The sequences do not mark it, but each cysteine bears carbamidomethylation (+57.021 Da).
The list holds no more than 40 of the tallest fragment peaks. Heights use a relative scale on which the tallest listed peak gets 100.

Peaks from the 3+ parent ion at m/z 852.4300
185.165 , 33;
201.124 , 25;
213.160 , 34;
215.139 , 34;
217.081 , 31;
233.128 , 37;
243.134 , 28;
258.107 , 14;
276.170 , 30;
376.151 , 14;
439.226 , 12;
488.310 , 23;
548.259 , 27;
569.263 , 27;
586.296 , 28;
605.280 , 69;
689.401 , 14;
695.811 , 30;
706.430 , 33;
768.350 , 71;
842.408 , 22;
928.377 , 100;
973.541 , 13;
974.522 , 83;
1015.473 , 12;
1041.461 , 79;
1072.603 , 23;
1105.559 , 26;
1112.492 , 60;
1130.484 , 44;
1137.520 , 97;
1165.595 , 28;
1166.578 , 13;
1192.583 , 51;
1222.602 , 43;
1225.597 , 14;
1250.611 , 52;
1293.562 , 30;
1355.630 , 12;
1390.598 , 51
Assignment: VLFKPGTTEVQELALCYGGMANR selected as M+1
Certainty: 75%
Competing matches: VLFKPGTTEVQ[+0.9840]ELALCYGGMANR (prob. 15%)
The 1 Da shift has two readings: isotope or deamidation.
Source protein: Xanthine dehydrogenase/oxidase (XDH, P47989); Position in protein: 440-462; Organism: Homo sapiens; Neutral mass: 2554.268 Da (M+1 peak)
Peak annotations under the best match:
185.165 , 33 "a2";
201.124 , 25 "?";
213.160 , 34 "b2";
215.139 , 34 "?";
217.081 , 31 "?";
233.128 , 37 "?";
243.134 , 28 "?";
258.107 , 14 "?";
276.170 , 30 "?";
376.151 , 14 "?";
439.226 , 12 "?";
488.310 , 23 "?";
548.259 , 27 "y5";
569.263 , 27 "?";
586.296 , 28 "?";
605.280 , 69 "y6";
689.401 , 14 "?";
695.811 , 30 "?";
706.430 , 33 "?";
768.350 , 71 "y7";
842.408 , 22 "?";
928.377 , 100 "y8";
973.541 , 13 "b9";
974.522 , 83 "?";
1015.473 , 12 "?";
1041.461 , 79 "y9";
1072.603 , 23 "b10";
1105.559 , 26 "?";
1112.492 , 60 "y10";
1130.484 , 44 "?";
1137.520 , 97 "?";
1165.595 , 28 "?";
1166.578 , 13 "?";
1192.583 , 51 "?";
1222.602 , 43 "?";
1225.597 , 14 "y11";
1250.611 , 52 "?";
1293.562 , 30 "?";
1355.630 , 12 "?";
1390.598 , 51 "?"

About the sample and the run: In terms of species, the sample is from Homo sapiens. Recorded for this sample: material: colon mucosa biopsy (sigmoid); clinical group: ulcerative colitis (non-inflamed tissue); method: nanoLC C18, Q Exactive Plus, positive DDA, label-free. The peptides result from digestion with trypsin. How were the ions fragmented? By HCD.